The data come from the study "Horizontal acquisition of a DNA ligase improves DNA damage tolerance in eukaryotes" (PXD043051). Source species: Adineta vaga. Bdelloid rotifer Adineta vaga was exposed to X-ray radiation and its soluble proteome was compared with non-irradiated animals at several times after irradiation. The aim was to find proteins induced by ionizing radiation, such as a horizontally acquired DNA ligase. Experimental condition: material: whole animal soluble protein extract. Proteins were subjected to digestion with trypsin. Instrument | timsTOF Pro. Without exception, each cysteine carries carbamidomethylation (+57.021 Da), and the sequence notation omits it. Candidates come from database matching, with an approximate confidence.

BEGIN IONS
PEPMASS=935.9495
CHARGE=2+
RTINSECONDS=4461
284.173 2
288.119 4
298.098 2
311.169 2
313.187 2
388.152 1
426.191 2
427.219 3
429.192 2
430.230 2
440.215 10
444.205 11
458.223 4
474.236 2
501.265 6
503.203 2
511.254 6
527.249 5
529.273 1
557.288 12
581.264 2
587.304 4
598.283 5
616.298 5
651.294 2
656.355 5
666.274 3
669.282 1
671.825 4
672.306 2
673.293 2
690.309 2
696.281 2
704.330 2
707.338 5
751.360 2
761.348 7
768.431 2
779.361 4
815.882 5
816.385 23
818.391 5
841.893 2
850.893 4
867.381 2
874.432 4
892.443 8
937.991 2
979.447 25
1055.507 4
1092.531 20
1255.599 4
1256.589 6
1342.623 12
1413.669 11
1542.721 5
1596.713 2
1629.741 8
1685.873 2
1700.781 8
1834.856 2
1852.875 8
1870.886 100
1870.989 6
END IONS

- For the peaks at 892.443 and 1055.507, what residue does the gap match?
  With a residue mass of 163.063, tyrosine (Y) matches the gap of 163.064.

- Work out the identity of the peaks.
  y2: 284.17
int. ASE: 288.12
int. CH: 298.10
b4-H2O: 311.17
y3-H2O: 426.19
a5: 430.23
b5-H2O: 440.22
y3: 444.21
b5: 458.22
b6-H2O: 511.25
int. SYLY: 527.25
y4: 557.29
b7-H2O: 598.28
b7: 616.30
y5: 656.36
y10 2+: 671.83
y11 2+: 707.34
a8: 751.36
b8-H2O: 761.35
b8: 779.36
y6: 816.39
y14-H2O 2+: 841.89
y14 2+: 850.89
b9-H2O: 874.43
b9: 892.44
y7: 979.45
b10: 1055.51
y8: 1092.53
y9: 1255.60
y10: 1342.62
y11: 1413.67
y12: 1542.72
y13: 1629.74
y14: 1700.78
prec: 1870.89

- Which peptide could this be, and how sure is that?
  #1 GLASEASYLYCVLCHK (prob. 99%)